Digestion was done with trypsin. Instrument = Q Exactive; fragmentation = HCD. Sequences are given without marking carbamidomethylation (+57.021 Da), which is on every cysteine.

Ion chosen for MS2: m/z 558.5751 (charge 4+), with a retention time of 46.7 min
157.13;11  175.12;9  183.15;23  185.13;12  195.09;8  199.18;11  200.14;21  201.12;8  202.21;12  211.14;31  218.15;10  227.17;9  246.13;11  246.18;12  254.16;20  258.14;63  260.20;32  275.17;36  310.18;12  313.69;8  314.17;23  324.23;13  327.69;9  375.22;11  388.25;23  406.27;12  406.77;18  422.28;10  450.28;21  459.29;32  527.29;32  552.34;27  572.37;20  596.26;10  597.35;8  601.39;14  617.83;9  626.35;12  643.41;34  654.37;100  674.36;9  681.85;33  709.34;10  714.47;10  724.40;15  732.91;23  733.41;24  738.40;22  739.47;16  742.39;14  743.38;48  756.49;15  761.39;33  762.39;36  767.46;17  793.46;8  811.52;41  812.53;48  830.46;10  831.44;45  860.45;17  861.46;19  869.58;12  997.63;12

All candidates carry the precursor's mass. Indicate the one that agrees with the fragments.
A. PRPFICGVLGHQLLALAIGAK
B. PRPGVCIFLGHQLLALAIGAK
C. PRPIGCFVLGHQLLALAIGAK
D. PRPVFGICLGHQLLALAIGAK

Answer: D, PRPVFGICLGHQLLALAIGAK. Totals of matched b and y ions: 14 for A, 14 for B, 14 for C and 20 for D.

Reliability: firm
Peak annotations:
mz,ion
157.13,int. LA-CO
185.13,int. LA
195.09,int. GH
199.18,int. LL-CO
200.14,y2-H2O
201.12,y2-NH3
218.15,y2
227.17,int. LL
254.16,b2
258.14,y3-NH3
275.17,y3
327.69,b6++
375.22,b7-H2O++
388.25,y4
422.28,a4
450.28,b4
459.29,y5
572.37,y6
597.35,b5
617.83,b11++
643.41,y7
654.37,b6
681.85,b12++
724.40,y14-NH3++
732.91,y14++
733.41,y14++ iso1
738.40,b13++
739.47,y8-NH3
756.49,y8
767.46,b7
830.46,b15++
869.58,y9
997.63,y10